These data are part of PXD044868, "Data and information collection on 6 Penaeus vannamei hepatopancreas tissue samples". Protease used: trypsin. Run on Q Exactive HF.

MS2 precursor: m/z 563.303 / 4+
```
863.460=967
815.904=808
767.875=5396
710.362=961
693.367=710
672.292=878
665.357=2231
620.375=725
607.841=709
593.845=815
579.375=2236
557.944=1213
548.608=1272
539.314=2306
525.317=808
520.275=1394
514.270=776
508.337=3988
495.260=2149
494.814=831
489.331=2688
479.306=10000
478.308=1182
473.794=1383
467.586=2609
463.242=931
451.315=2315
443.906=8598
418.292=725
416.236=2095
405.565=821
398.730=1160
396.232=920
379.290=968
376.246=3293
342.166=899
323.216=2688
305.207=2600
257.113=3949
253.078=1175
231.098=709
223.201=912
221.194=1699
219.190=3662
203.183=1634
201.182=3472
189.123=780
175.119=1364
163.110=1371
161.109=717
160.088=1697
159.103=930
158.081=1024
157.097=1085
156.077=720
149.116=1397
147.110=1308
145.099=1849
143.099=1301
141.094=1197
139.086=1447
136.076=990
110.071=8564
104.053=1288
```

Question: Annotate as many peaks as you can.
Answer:
110.071: H immonium
767.875: b12++
508.337: y2
376.246: b1
489.331: b2
451.315: y1
579.375: y3
416.236: y5++
104.053: M immonium
557.944: b13+++
863.460: b6
710.362: b11++
463.242: y10+++
815.904: y13++
620.375: b3

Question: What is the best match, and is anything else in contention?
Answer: [iTRAQ8plex]-AIMAGN[Deamidated]GIRDDDHAGK[iTRAQ8plex]
Conf.: very likely

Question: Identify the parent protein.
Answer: Gelsolin (C7M84_011321, A0A3R7MUZ7), residues 175 to 190.

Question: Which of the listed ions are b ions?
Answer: b1, b2, b3, b6, b11, b12 and b13.